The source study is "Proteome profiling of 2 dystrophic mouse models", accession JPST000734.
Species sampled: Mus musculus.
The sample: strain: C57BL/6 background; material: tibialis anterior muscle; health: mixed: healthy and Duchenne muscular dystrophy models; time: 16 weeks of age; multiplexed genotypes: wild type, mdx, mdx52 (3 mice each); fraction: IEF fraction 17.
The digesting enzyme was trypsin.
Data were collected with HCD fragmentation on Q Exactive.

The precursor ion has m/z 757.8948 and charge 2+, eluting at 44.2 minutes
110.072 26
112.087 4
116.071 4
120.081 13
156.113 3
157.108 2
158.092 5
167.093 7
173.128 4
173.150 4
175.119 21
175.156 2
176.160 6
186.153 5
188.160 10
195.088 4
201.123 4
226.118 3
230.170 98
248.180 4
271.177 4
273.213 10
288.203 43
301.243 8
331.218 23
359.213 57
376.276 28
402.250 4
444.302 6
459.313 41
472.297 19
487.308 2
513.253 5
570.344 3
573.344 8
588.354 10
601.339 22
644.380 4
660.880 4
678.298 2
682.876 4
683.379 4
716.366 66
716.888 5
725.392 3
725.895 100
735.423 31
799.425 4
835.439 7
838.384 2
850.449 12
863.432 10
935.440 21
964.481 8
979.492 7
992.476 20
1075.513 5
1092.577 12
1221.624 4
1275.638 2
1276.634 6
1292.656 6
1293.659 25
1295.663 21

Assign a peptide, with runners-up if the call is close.
(tmt)-ELEDFEM(ox)K(tmt) 99%

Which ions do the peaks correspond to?
parent-CH4SO++ at 725.90 | cleaved tag at 230.17 | b(4) at 716.37 | b(1) at 359.21 | y(2)-CH4SO at 459.31 | y(4)-CH4SO at 735.42 | y(1) at 376.28 | a(1) at 331.22 | b(3) at 601.34 | b(6) at 992.48 | b(2) at 472.30 | imm F at 120.08 | y(5)-CH4SO at 850.45 | y(7)-CH4SO at 1092.58 | b(5) at 863.43 | y(3)-CH4SO at 588.35 | a(3) at 573.34 | a(6) at 964.48 | y(6)-CH4SO at 979.49 | a(5) at 835.44 | a(2) at 444.30 | b(7)-CH4SO at 1075.51 | y(4) at 799.43